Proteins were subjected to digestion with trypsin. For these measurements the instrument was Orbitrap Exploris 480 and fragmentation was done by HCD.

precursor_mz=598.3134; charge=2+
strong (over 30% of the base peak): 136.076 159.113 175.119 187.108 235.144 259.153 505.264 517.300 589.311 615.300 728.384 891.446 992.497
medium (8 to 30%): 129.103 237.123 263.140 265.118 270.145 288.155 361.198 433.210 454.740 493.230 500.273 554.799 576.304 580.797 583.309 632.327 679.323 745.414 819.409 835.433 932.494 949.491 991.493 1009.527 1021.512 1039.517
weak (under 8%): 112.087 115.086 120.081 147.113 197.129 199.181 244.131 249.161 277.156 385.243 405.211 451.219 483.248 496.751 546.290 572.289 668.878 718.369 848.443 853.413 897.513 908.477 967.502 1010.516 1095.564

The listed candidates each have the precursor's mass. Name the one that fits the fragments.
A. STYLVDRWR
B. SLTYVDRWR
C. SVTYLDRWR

Answer: C

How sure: 99%
Annotated peaks:
159.113  a2
992.497  y7-NH3
517.300  y3
728.384  y5-NH3
187.108  b2
891.446  y6-NH3
589.311  precursor-H2O++
505.264  y7++
136.076  immonium Y
175.119  y1
615.300  y4-NH3
835.433  b7
288.155  b3
361.198  y2
237.123  TY-CO internal
1021.512  b8
1009.527  y7
454.740  y6++
265.118  TY internal
433.210  b4-H2O
270.145  b3-H2O
500.273  y3-NH3
554.799  y8++
632.327  y4
745.414  y5
493.230  TYLD internal
112.087  immonium R-NH3
496.751  y7-NH3++
908.477  y6
249.161  YL-CO internal
546.290  b5-H2O
451.219  b4
277.156  YL internal